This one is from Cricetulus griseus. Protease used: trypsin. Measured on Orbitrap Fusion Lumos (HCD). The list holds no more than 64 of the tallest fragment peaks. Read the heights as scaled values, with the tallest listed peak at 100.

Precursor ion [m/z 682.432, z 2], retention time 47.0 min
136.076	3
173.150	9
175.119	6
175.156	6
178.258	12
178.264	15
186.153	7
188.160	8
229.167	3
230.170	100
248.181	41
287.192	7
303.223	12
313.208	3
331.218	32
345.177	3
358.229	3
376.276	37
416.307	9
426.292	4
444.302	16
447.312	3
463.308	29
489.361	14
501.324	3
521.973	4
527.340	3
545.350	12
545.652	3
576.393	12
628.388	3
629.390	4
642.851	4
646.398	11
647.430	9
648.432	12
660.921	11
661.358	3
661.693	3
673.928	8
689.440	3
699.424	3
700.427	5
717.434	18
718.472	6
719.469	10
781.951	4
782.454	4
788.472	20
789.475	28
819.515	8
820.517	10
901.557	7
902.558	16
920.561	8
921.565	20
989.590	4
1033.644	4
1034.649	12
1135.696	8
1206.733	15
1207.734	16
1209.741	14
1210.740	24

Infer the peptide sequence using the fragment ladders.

Charge 2+ and m/z 682.432 put the neutral mass of the precursor at 1362.849 Da.

Starting from water plus a proton (19.018), the y series reads from the C-terminus:
y1 376.276: +357.258 = K(+229.16)
y2 463.308: +87.032 = S
y3 576.393: +113.085 = L/I
y4 647.430: +71.037 = A
y5 718.472: +71.042 = A
y6 819.515: +101.043 = T
y7 920.561: +101.046 = T
y8 1033.644: +113.083 = L/I
MH+ exceeds the last y ion by 330.21, corresponding to T with the terminal +229.16

b ladder as read from the N-terminus, with a proton (1.007) as the base:
b1 331.218: +330.211 = T with the terminal +229.16
b2 444.302: +113.084 = L/I
b3 545.350: +101.048 = T
b4 646.398: +101.048 = T
b5 717.434: +71.036 = A
b6 788.472: +71.038 = A
b7 901.557: +113.085 = L/I
Mass difference, last b ion to MH+ minus H2O: 444.29 = a gap (could be K(+229.16) + S, in either order)

Spectrum assigned to (+229.16)-TITTAAISK(+229.16) (calc. 1362.849 Da). Note that the steps do not separate L from I.

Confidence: 0.99
Peak identities: whole tag at 230.170, a1 at 303.223, b1 at 331.218, internal-TTAA at 345.177, y1 at 376.276, a2 at 416.307, b2-H2O at 426.292, b2 at 444.302, y2 at 463.308, b3-H2O at 527.340, b3 at 545.350, y3 at 576.393, b4-H2O at 628.388, b4 at 646.398, y4 at 647.430, a5 at 689.440, b5-H2O at 699.424, b5 at 717.434, y5 at 718.472, b6 at 788.472, y6 at 819.515, b7 at 901.557, y7-H2O at 902.558, y7 at 920.561, y8 at 1033.644